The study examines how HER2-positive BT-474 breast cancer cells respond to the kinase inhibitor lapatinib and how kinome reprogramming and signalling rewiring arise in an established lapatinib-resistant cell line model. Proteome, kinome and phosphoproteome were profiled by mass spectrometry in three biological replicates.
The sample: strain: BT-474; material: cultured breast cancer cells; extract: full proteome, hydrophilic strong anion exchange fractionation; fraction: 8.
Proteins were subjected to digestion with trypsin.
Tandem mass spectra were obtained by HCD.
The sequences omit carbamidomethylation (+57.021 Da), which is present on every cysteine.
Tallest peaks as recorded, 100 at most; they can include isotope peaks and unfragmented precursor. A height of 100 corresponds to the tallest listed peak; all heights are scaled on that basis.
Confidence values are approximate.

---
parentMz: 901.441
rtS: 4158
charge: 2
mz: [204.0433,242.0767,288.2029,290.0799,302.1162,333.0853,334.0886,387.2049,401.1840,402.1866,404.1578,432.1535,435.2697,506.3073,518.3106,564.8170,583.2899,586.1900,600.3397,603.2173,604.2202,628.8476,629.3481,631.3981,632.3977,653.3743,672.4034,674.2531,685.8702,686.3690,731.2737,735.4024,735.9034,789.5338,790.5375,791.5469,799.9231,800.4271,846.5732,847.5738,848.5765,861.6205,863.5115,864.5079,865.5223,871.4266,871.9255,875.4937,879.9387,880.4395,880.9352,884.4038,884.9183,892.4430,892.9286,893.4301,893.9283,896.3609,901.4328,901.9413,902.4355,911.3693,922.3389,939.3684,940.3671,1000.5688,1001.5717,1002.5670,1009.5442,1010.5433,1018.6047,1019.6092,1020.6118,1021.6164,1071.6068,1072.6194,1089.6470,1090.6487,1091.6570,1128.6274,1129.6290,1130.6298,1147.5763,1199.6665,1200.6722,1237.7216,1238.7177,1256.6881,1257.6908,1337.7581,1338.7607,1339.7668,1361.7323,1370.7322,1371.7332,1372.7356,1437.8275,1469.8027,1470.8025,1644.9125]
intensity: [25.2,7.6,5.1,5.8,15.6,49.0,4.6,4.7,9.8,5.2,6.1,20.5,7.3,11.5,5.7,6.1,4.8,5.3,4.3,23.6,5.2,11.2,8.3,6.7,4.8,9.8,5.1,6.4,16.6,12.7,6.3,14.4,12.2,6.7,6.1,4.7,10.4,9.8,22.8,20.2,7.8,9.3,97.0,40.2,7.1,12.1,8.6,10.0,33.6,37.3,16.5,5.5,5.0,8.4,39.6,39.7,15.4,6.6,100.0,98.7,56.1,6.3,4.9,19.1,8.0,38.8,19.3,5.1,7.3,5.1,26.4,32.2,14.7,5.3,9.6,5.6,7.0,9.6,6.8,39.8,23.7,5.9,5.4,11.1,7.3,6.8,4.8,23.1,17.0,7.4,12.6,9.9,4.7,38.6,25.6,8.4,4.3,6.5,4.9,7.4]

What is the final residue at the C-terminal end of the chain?
Residue: arginine (R).

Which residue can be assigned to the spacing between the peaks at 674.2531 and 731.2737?
The spacing of 57.0206 matches glycine (G), whose residue mass is 57.0215.

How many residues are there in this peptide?
16 residues.

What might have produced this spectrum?
1. [Carbamyl]-CEVNGAGAHPLFAFLR, probability 99%

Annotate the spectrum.
y2 +LR = 288.20; y3 +F = 435.27; y4 +A = 506.31; y5 +F = 653.37; y7 +PL = 863.51; y8 +H = 1000.57; y9 +A = 1071.61; y10 +G = 1128.63; y10^2 = 564.82; y11 +A = 1199.67; y11^2 = 600.34; y12 +G = 1256.69; y12^2 = 628.85; y13 +N = 1370.73; y13^2 = 685.87; y14 +V = 1469.80; y14^2 = 735.40; y15^2 +E = 799.92; b1 +[Carbamyl]-C = 204.04; b2 +E = 333.09; b3 +V = 432.15; b5 +NG = 603.22; b6 +A = 674.25; b7 +G = 731.27; b9 +AH = 939.37; b5-17 = 586.19; b9-17 = 922.34; a3 = 404.16; precursor-18^2 = 892.44; precursor-17^2 = 892.93; b2+i = 334.09; b5+i = 604.22; y12^2+i = 629.35; y13^2+i = 686.37; y14^2+i = 735.90; y15^2+i = 800.43; y7+i = 864.51; precursor-17^2+i = 893.43; precursor-17^2+2i = 893.93; b9+i = 940.37; y8+i = 1001.57; y8+2i = 1002.57; y9+i = 1072.62; y10+i = 1129.63; y10+2i = 1130.63; y11+i = 1200.67; y12+i = 1257.69; y13+i = 1371.73; y13+2i = 1372.74; y14+i = 1470.80

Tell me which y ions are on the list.
y2, y3, y4, y5, y7, y8, y9, y10, y11, y12, y13, y14 and y15.

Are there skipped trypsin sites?
No.

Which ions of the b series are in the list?
b1, b2, b3, b5, b6, b7 and b9.

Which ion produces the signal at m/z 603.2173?
That's b5 at m/z 603.2173, in other words the first 5 residues (CEVNG), charge 1+.